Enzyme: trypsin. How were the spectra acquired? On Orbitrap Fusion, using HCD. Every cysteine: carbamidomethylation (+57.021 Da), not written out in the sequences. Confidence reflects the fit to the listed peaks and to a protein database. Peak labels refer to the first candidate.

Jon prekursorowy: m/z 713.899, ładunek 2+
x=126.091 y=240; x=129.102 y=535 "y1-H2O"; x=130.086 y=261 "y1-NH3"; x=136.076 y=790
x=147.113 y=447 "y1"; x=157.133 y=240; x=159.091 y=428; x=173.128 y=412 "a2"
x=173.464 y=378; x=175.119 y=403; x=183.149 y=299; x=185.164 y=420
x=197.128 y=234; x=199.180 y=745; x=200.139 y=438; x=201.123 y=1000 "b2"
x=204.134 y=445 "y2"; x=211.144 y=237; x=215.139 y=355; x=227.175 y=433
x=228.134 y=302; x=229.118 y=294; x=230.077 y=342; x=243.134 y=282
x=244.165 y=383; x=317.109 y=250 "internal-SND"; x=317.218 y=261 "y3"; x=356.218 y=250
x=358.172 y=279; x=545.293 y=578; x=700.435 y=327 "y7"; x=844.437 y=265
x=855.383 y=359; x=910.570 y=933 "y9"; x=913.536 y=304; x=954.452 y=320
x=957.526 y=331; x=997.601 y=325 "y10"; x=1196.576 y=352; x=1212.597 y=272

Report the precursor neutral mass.
1425.783 Da, which is the difference m/z − 1.00728 multiplied by 2.

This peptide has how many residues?
A total of 14 residues.

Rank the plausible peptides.
ISNDSPIAQALLGK
Confidence in the match: almost certain, 98%